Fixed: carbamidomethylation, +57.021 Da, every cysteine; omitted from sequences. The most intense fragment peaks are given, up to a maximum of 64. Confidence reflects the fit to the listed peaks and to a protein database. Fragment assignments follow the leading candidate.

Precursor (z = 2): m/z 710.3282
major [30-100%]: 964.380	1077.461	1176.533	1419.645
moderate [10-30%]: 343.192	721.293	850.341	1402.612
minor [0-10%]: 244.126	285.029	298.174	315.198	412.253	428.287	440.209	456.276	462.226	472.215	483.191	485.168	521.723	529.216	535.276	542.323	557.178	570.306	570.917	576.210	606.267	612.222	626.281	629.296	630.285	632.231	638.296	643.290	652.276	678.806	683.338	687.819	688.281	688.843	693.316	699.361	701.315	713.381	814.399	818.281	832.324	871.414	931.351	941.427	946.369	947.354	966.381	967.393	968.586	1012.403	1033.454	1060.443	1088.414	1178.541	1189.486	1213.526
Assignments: y4 at 462.226, y6 +GS at 606.267, y7 +D at 721.293, y8 +E at 850.341, y9 +N at 964.380, y10 +I at 1077.461, y11 +V at 1176.533, y12^2 +V at 638.296, b3 +SGV at 244.126, b4 +V at 343.192, b5 +I at 456.276, b7 +NE at 699.361, b8 +D at 814.399, b9 +G at 871.414, y8-18 at 832.324, y9-18 at 946.369, y9-17 at 947.354, y10-17 at 1060.443, y12-18^2 at 629.296, b10-17 at 941.427, a4 at 315.198, prec-18^2 at 701.315, prec at 1419.645
Match: SGVVINEDGSEGEK
Estimated confidence: 0.99
PTMs: none
Elemental formula: C57H94N16O26
Mass error: -7.5 ppm
Explained intensity: 83%
Source protein: leucine--tRNA ligase (PDIGIT_LOCUS1288, A0A9W4U507)
Order taken from the database: S1-G2, E11-K14

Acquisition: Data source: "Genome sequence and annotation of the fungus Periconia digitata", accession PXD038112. Taxonomy: Periconia digitata. Recorded for this sample: strain: Y3 (CNCM I-4278); material: mycelium. Protein digestion was performed with trypsin. For these measurements the instrument was timsTOF Pro.